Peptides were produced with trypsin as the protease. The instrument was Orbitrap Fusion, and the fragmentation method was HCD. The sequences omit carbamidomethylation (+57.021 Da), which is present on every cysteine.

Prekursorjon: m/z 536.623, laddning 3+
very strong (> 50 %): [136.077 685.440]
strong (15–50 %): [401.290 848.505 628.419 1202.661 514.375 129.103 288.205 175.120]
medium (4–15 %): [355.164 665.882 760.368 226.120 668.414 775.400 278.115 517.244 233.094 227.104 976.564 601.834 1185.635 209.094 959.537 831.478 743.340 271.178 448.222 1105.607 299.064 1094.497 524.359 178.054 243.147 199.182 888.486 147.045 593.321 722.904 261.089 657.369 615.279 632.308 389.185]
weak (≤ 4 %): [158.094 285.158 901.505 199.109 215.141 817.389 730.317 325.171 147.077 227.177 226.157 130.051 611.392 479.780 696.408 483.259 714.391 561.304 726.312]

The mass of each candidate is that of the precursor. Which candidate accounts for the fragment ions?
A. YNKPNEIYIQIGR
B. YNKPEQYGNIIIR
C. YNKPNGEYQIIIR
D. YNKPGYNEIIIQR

The answer is B.

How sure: near certain
Peak identities: 175.12 (y1) | 288.21 (y2) | 401.29 (y3) | 514.38 (y4) | 628.42 (y5) | 685.44 (y6) | 848.51 (y7) | 976.56 (y8) | 1105.61 (y9) | 1202.66 (y10) | 601.83 (y10^2+) | 665.88 (y11^2+) | 722.90 (y12^2+) | 278.12 (b2) | 632.31 (b5) | 760.37 (b6) | 1094.50 (b9) | 158.09 (y1-NH3) | 271.18 (y2-NH3) | 611.39 (y5-NH3) | 668.41 (y6-NH3) | 831.48 (y7-NH3) | 959.54 (y8-NH3) | 1185.64 (y10-NH3) | 593.32 (y10-NH3^2+) | 657.37 (y11-NH3^2+) | 714.39 (y12-NH3^2+) | 261.09 (b2-NH3) | 389.19 (b3-NH3) | 615.28 (b5-NH3) | 743.34 (b6-NH3) | 199.11 (internal PE-CO) | 199.18 (internal II-CO) | 209.09 (internal PE-H2O) | 226.16 (internal KP) | 227.10 (internal PE) | 227.18 (internal II) | 243.15 (internal NK) | 285.16 (internal GNI) | 355.16 (internal PEQ) | 448.22 (internal YGNI) | 483.26 (internal KPEQ) | 136.08 (immonium Y)